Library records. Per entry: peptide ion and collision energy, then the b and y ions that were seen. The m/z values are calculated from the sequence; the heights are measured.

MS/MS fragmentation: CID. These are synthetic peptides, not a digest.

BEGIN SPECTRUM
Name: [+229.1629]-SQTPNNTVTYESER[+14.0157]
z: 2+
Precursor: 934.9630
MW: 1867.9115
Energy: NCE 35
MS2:
317.202|10[b1]  318.177|1[y2]
405.209|14[y3]  445.261|24[b2]
534.252|7[y4]  546.308|41[b3]
662.312|3[y11(2+)]  697.315|9[y5]
757.404|8[b5]  798.363|22[y6]
871.447|28[b6]  897.431|16[y7]
972.495|13[b7]  998.479|10[y8]
1071.563|25[b8]  1112.522|8[y9]
1172.611|14[b9]  1226.565|6[y10]
1323.618|100[y11]  1335.674|4[b10]
1424.665|23[y12]  1464.717|17[b11]
1551.749|2[b12]  1552.724|6[y13]
1680.791|16[b13]
END SPECTRUM

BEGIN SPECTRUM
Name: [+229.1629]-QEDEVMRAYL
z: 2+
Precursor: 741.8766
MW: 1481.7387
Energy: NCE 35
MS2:
295.165|2[y2]  327.176|8[y5(2+)]
358.229|14[b1]  487.271|18[b2]
522.303|5[y4]  559.279|50[b7(2+)]
594.798|14[b8(2+)]  602.298|100[b3]
653.344|8[y5]  676.329|39[b9(2+)]
731.341|21[b4]  752.412|23[y6]
830.409|42[b5]  881.455|88[y7]
961.450|16[b6]  996.482|21[y8]
1125.525|16[y9]
END SPECTRUM

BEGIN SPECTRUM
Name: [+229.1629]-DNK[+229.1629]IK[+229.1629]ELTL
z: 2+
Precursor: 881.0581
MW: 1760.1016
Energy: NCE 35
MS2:
345.197|4[b1]  643.924|13[b5(2+)]
651.942|4[y7(2+)]  708.963|100[y8(2+)]
764.987|45[b7(2+)]  815.511|34[b8(2+)]
816.498|12[b3]  832.534|7[y5]
929.582|5[b4]  945.618|4[y6]
1302.876|1[y7]  1416.919|6[y8]
END SPECTRUM

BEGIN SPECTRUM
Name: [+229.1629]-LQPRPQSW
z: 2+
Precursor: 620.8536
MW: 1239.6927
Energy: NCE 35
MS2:
205.097|5[y1]  292.129|11[y2]
343.254|52[b1]  362.737|18[b4(2+)]
411.263|3[b5(2+)]  420.188|4[y3]
471.313|100[b2]  475.293|27[b6(2+)]
517.241|33[y4]  518.809|90[b7(2+)]
568.366|5[b3]  673.342|5[y5]
724.467|31[b4]  770.394|89[y6]
821.519|3[b5]  898.453|59[y7]
949.578|5[b6]  1036.610|3[b7]
END SPECTRUM

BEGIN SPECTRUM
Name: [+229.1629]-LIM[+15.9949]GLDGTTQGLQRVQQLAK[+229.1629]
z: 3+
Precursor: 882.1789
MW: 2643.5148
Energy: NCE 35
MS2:
343.254|67[b1]  376.276|33[y1]
456.338|33[b2]  799.981|33[y12(2+)]
850.504|33[y13(2+)]  888.506|33[b6]
936.529|33[y15(2+)]  1021.581|100[y17(2+)]
1095.099|33[y18(2+)]  1151.641|33[y19(2+)]
END SPECTRUM

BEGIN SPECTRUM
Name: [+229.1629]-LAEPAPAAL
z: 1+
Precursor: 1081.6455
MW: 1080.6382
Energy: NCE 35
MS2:
343.254|12[b1]  371.229|9[y4]
414.291|22[b2]  539.319|16[y6]
543.334|100[b3]  640.387|23[b4]
668.361|2[y7]  711.424|91[b5]
739.398|2[y8]  808.477|3[b6]
879.514|44[b7]  950.551|72[b8]
END SPECTRUM

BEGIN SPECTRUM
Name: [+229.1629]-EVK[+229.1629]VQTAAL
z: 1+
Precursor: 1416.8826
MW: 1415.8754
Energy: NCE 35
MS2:
458.281|2[b2]  815.539|60[b3]
914.608|50[b4]  959.609|15[y7]
1042.666|59[b5]  1058.677|23[y8]
1143.714|44[b6]  1214.751|93[b7]
1285.788|100[b8]
END SPECTRUM

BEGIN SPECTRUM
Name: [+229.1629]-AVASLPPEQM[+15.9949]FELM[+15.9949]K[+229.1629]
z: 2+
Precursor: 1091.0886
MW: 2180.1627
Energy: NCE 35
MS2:
376.276|8[y1]  523.311|1[y2]
636.395|1[y3]  658.825|3[y8(2+)]
707.351|1[y9(2+)]  765.438|1[y4]
891.454|2[y13(2+)]  912.506|1[y5]
940.989|2[y14(2+)]  994.577|2[b8]
1059.542|100[y6]  1269.671|1[b10]
1416.740|1[b11]  1545.782|3[b12]
1805.901|2[b14]
END SPECTRUM

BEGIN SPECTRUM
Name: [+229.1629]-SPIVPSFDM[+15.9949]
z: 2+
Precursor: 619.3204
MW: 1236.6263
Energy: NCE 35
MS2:
281.080|5[y2]  317.202|5[b1]
428.149|4[y3]  515.181|2[y4]
527.339|24[b3]  612.233|80[y5]
626.407|100[b4]  711.302|12[y6]
810.492|5[b6]  921.439|2[y8]
957.561|10[b7]  1072.588|7[b8]
END SPECTRUM

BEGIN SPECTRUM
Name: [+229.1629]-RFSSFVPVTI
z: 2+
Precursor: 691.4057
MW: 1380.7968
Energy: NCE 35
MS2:
233.150|9[y2]  386.271|1[b1]
427.740|7[b5(2+)]  429.271|21[y4]
477.274|29[b6(2+)]  525.800|50[b7(2+)]
528.339|2[y5]  533.340|3[b2]
575.335|70[b8(2+)]  620.372|2[b3]
625.858|46[b9(2+)]  707.404|1[b4]
854.472|11[b5]  953.541|100[b6]
1149.662|18[b8]  1250.709|1[b9]
END SPECTRUM

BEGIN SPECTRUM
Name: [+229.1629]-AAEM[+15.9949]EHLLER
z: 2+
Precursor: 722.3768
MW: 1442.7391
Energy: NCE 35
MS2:
301.207|19[b1]  304.162|6[y2]
372.244|18[b2]  417.246|7[y3]
457.716|13[b6(2+)]  472.237|6[y7(2+)]
501.287|61[b3]  514.258|15[b7(2+)]
530.330|16[y4]  536.758|2[y8(2+)]
570.800|21[b8(2+)]  572.277|6[y9(2+)]
635.321|26[b9(2+)]  648.322|19[b4]
667.389|100[y5]  777.365|50[b5]
796.431|16[y6]  914.424|12[b6]
943.467|30[y7]  1027.508|19[b7]
1072.509|15[y8]  1140.592|12[b8]
1143.546|22[y9]  1269.635|58[b9]
END SPECTRUM

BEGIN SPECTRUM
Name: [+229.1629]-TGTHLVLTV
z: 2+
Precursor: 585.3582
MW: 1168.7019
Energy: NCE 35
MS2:
219.134|4[y2]  313.677|14[b4(2+)]
332.218|7[y3]  370.219|43[b5(2+)]
419.753|88[b6(2+)]  420.253|42[y8(2+)]
431.286|2[y4]  476.295|100[b7(2+)]
489.287|1[b3]  526.819|91[b8(2+)]
544.370|1[y5]  626.346|7[b4]
739.430|12[b5]  838.498|26[b6]
839.499|13[y8]  951.582|6[b7]
END SPECTRUM